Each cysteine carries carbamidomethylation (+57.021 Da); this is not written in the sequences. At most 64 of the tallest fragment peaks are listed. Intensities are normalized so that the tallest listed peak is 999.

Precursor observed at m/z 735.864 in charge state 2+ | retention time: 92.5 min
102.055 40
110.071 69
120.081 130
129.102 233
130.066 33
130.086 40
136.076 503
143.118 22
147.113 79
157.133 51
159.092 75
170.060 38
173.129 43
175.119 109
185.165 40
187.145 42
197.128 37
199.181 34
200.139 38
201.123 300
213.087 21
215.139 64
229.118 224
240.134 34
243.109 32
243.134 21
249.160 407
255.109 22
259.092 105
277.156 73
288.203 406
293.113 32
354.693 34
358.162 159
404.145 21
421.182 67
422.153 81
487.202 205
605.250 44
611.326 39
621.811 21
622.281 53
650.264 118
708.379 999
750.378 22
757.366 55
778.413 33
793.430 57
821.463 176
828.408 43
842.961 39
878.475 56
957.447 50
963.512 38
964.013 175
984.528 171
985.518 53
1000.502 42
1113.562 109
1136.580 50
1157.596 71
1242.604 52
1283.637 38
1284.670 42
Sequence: DLEEYIPHADLR (confidence 99%)
Formula: C65H99N17O22; Matched intensity: 70%; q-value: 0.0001; Precursor neutral mass: 1469.713 Da; Order not shown by the fragments: D1-L2, H8-D10
Ions assigned:
102.055 40 imm(E)
110.071 69 imm(H)
120.081 130 unassigned
129.102 233 unassigned
130.066 33 unassigned
130.086 40 unassigned
136.076 503 imm(Y)
143.118 22 unassigned
147.113 79 unassigned
157.133 51 unassigned
159.092 75 unassigned
170.060 38 unassigned
173.129 43 unassigned
175.119 109 y1
185.165 40 unassigned
187.145 42 unassigned
197.128 37 unassigned
199.181 34 unassigned
200.139 38 unassigned
201.123 300 a2
213.087 21 unassigned
215.139 64 internal LE-28
229.118 224 b2
240.134 34 unassigned
243.109 32 unassigned
243.134 21 internal LE
249.160 407 internal YI-28
255.109 22 unassigned
259.092 105 internal EE
277.156 73 internal YI
288.203 406 y2
293.113 32 internal EY
354.693 34 y6^2
358.162 159 b3
404.145 21 internal EEY-18
421.182 67 internal PHAD
422.153 81 internal EEY
487.202 205 b4
605.250 44 unassigned
611.326 39 y5
621.811 21 y10^2
622.281 53 unassigned
650.264 118 b5
708.379 999 y6
750.378 22 unassigned
757.366 55 unassigned
778.413 33 unassigned
793.430 57 unassigned
821.463 176 y7
828.408 43 unassigned
842.961 39 unassigned
878.475 56 unassigned
957.447 50 unassigned
963.512 38 unassigned
964.013 175 unassigned
984.528 171 y8
985.518 53 unassigned
1000.502 42 unassigned
1113.562 109 y9
1136.580 50 unassigned
1157.596 71 unassigned
1242.604 52 y10
1283.637 38 unassigned
1284.670 42 unassigned

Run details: Digestion enzyme: trypsin.